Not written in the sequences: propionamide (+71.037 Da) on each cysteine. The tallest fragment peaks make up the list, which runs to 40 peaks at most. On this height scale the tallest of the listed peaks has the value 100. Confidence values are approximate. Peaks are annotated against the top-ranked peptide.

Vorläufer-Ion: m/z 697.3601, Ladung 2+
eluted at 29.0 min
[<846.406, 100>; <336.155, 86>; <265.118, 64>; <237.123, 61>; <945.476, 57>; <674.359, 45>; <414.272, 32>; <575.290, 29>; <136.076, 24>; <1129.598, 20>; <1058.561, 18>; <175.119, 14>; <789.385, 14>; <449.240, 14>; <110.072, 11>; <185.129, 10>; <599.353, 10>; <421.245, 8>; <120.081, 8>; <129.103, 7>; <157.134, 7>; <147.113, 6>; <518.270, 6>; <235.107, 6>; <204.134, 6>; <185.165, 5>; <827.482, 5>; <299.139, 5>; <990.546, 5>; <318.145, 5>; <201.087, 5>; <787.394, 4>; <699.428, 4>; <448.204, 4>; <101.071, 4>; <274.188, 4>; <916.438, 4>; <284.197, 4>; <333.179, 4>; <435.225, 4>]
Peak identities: 136.076: imm(Y) | 157.134: internal-AL-CO | 175.119: y1 | 185.129: internal-AL | 235.107: internal-YA | 237.123: a2 | 265.118: b2 | 284.197: internal-ALV | 318.145: b3-H2O | 336.155: b3 | 421.245: a4 | 449.240: b4 | 518.270: y5 | 575.290: y6 | 674.359: y7 | 789.385: y8 | 846.406: y9 | 945.476: y10 | 1058.561: y11 | 1129.598: y12
Likeliest peptide: TYALVGDVGGTNAR
Probability: 0.99
Runners-up: n/a
Modified residues: none
Calculated mass: 1392.6997 Da
Mass error: +4.2 ppm
Explained intensity: 82%
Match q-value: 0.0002
Observed mass: 1392.706 Da
Order not fixed by the main ion series: T1-Y2, G10-A13

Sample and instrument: Enzyme used for proteolysis: trypsin. MS instrument: Q Exactive.